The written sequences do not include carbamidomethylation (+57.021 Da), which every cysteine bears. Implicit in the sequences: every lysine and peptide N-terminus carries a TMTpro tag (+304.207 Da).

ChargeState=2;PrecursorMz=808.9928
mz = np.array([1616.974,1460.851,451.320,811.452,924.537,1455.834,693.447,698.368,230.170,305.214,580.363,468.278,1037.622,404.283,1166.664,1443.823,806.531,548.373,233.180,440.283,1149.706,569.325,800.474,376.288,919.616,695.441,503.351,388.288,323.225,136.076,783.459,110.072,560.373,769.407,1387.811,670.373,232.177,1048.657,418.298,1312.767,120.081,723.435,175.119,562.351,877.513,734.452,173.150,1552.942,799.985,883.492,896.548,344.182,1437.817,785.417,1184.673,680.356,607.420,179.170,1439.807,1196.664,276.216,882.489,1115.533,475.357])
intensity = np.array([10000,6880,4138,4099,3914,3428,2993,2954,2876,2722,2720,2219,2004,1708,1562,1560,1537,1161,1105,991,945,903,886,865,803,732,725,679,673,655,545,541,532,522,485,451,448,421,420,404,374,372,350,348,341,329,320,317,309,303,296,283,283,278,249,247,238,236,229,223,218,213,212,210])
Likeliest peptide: YTELLLEK
Confidence: very strong
Also possible: none found
Calculated mass: 1615.9682 Da
Share of listed intensity explained: 61%
Residues the ladder does not order: none
Ions assigned:
136.076	immonium Y
305.214	whole tag
344.182	int(TEL)
440.283	a1
451.320	y1
468.278	b1
562.351	y2-H2O
569.325	b2
580.363	y2
670.373	a3
680.356	b3-H2O
693.447	y3
698.368	b3
783.459	a4
799.985	precursor-H2O(2+)
800.474	precursor-NH3(2+)
806.531	y4
811.452	b4
896.548	a5
919.616	y5
924.537	b5
1037.622	b6
1048.657	y6
1149.706	y7
1166.664	b7
1616.974	precursor

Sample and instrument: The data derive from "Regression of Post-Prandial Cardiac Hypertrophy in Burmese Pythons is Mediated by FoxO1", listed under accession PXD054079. Biological source: Python bivittatus. Sample conditions: material: heart ventricle tissue; mixed: pooled feeding timepoints (TMT multiplex). The sample was digested using trypsin. The instrument in this experiment was Q Exactive HF-X. Where isotope peaks gave a fragment's charge, it was converted to its singly charged m/z.